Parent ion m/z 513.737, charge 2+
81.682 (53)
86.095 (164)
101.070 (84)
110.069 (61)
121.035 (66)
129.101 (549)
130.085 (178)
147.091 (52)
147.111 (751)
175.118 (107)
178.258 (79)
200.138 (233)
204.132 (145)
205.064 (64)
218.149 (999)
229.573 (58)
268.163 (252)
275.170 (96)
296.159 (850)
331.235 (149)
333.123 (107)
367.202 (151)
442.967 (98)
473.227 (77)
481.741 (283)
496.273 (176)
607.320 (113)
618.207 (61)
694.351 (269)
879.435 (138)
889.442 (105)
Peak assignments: [(101.070, "Q immonium"), (129.101, "y(1)-H2O"), (130.085, "y(1)-NH3"), (147.111, "y(1)"), (204.132, "y(2)"), (205.064, "b(2)"), (275.170, "y(3)"), (333.123, "b(3)"), (481.741, "p-CH4SO++"), (607.320, "y(6)"), (694.351, "y(7)"), (879.435, "y(9)")]
Peptide: M[Oxidation]GQSFNAAGK - firm, 99%
Mods: oxidation on M1
Molecular formula: C42H67N13O15S
Calculated mass: 1025.4600 Da
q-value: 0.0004
Observed mass: 1025.459 Da
Stretches of unproven order: F5-A7

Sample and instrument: Sample details: organism: Saccharomyces cerevisiae. Digestion of the proteins employed trypsin. Fragmentation type: HCD.